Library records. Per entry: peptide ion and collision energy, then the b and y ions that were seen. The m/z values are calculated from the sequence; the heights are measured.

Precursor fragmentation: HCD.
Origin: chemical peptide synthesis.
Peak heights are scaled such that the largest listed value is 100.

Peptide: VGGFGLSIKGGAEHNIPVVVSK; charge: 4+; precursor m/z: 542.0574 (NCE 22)
147.11 | 1 y1
157.10 | 8 b2
214.12 | 1 b3
234.14 | 1 y2
314.71 | 1 y6++
361.19 | 1 b4
437.57 | 1 b14+++
475.58 | 3 b15+++
496.80 | 1 y9++
513.28 | 6 b16+++
531.29 | 1 b6
545.65 | 1 y16+++
583.34 | 1 y17+++
587.32 | 1 b13++
602.35 | 7 y18+++
618.32 | 1 b7
628.40 | 7 y6
651.37 | 4 y19+++
653.86 | 2 y13++
670.38 | 39 y20+++
689.38 | 100 y21+++
712.87 | 1 b15++
717.91 | 1 y14++
741.49 | 1 y7
769.41 | 1 b16++
774.45 | 1 y15++
817.96 | 1 y16++
855.53 | 1 y8
867.47 | 1 b18++
903.02 | 1 y18++
917.00 | 1 b19++

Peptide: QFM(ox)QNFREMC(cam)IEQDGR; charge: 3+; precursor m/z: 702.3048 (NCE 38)
175.12 | 19 y1
232.14 | 100 y2
276.13 | 3 b2
347.17 | 6 y3
475.23 | 19 y4
604.27 | 30 y5
647.29 | 9 y10++
717.35 | 16 y6
720.82 | 10 y11++
777.84 | 13 y12++
841.87 | 16 y13++
877.38 | 14 y7
1008.42 | 8 y8
1137.47 | 8 y9

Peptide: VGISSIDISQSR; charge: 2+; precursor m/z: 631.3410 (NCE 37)
157.10 | 10 b2
175.12 | 11 y1
262.15 | 5 y2
270.18 | 7 b3
357.21 | 4 b4
390.21 | 5 y3
444.25 | 2 b5
477.24 | 31 y4
590.33 | 63 y5
672.36 | 1 b7
705.35 | 71 y6
818.44 | 31 y7
905.47 | 49 y8
992.50 | 100 y9
1087.56 | 1 b11
1105.58 | 4 y10
1162.61 | 17 y11

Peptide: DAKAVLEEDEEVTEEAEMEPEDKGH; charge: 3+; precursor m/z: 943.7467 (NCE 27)
156.08 | 20 y1
213.10 | 5 y2
315.17 | 5 b3
341.19 | 10 y3
341.66 | 4 y6++
386.20 | 17 b4
456.22 | 4 y4
485.27 | 23 b5
571.74 | 3 y10++
598.36 | 11 b6
615.28 | 4 b11++
682.32 | 44 y6
715.34 | 7 b13++
727.40 | 5 b7
751.31 | 5 y13++
811.36 | 10 y7
844.38 | 7 b15++
856.44 | 3 b8
879.90 | 3 b16++
929.89 | 4 y16++
942.40 | 12 y8
944.42 | 100 b17++
987.40 | 6 y17++
1051.92 | 7 y18++
1071.44 | 9 y9
1100.51 | 4 b10
1116.44 | 16 y19++
1142.48 | 11 y10
1172.98 | 22 y20++
1222.52 | 8 y21++
1229.55 | 5 b11
1258.04 | 5 y22++
1271.52 | 3 y11
1328.62 | 4 b12
1400.56 | 3 y12

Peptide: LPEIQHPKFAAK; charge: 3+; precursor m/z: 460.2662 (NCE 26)
147.11 | 11 y1
211.14 | 5 b2
218.15 | 1 y2
331.21 | 10 y6++
340.19 | 5 b3
399.73 | 2 y7++
436.26 | 4 y4
520.31 | 18 y9++
584.83 | 38 y10++
633.35 | 100 y11++
661.40 | 17 y6
718.39 | 2 b6
798.46 | 9 y7